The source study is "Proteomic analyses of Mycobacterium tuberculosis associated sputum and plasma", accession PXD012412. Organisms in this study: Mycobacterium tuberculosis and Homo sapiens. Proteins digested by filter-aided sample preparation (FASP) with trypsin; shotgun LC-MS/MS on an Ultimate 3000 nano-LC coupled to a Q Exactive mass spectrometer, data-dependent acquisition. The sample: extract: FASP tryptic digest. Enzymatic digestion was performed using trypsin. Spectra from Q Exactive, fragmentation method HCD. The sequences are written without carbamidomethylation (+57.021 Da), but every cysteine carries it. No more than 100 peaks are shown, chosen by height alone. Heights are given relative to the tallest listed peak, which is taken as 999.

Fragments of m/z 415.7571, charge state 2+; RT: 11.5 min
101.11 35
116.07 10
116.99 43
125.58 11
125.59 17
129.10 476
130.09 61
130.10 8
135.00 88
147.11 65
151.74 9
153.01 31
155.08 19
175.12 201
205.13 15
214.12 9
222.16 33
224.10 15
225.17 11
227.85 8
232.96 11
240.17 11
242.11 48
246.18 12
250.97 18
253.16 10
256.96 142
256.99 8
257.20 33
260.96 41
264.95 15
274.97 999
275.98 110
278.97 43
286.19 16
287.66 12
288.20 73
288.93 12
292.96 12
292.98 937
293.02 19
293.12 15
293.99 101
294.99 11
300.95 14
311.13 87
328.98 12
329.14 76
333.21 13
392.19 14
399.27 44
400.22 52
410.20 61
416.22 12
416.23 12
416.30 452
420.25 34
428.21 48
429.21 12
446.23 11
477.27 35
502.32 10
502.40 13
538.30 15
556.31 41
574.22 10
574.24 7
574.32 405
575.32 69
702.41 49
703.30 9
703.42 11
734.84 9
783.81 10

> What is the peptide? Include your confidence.
KKPGSSVK (99%)

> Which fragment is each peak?
m/z 147.11: y1
m/z 246.18: y2
m/z 333.21: y3
m/z 420.25: y4
m/z 477.27: y5
m/z 574.32: y6
m/z 287.66: y6++
m/z 702.41: y7
m/z 257.20: b2
m/z 129.10: y1-H2O
m/z 130.09: y1-NH3
m/z 556.31: y6-H2O
m/z 240.17: b2-NH3
m/z 101.11: a1
m/z 575.32: y6 isotope
m/z 703.42: y7 isotope

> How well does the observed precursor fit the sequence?
A theoretical m/z of 415.7584 puts the error at -3.0 ppm.

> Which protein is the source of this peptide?
Immunoglobulin heavy variable 1-69D (IGHV1-69D, A0A0B4J2H0, Homo sapiens), residues 31 to 38 (not unique: other genes encoding it, 1).

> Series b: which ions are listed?
b2.

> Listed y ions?
y1, y2, y3, y4, y5, y6 and y7.